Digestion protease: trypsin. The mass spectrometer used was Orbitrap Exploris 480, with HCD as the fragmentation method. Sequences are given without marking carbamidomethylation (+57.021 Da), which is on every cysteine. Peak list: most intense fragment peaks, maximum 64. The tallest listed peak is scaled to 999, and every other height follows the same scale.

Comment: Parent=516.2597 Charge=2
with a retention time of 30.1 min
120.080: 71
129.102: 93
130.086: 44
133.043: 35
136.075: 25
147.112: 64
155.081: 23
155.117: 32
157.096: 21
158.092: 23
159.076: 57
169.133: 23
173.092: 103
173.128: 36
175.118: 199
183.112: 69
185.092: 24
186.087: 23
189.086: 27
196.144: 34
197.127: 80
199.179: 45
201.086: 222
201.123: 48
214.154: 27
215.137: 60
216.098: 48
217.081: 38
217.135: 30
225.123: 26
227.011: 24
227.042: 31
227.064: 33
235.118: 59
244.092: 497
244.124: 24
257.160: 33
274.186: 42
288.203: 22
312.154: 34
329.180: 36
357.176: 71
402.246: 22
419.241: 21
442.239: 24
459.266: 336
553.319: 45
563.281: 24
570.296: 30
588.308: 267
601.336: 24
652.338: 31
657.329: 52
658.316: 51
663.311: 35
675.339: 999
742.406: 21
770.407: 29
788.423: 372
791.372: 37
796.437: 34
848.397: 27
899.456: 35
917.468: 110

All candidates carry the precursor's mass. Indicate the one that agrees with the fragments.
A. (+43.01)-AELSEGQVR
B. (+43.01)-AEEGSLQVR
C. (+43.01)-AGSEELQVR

A, peptide (+43.01)-AELSEGQVR. Matched b and y ions: 10 for A, 6 for B and 4 for C.

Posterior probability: 85%
Annotation:
158.092 → y1-NH3
173.128 → int(LS-CO)
175.118 → y1
183.112 → int(LS-H2O)
186.087 → int(GQ)
189.086 → int(SE-CO)
201.123 → int(LS)
216.098 → a2
217.081 → int(SE)
244.092 → b2
257.160 → y2-NH3
274.186 → y2
329.180 → a3
357.176 → b3
402.246 → y3
442.239 → y4-NH3
459.266 → y4
570.296 → y5-H2O
588.308 → y5
657.329 → y6-H2O
658.316 → y6-NH3
675.339 → y6
770.407 → y7-H2O
788.423 → y7
899.456 → y8-H2O
917.468 → y8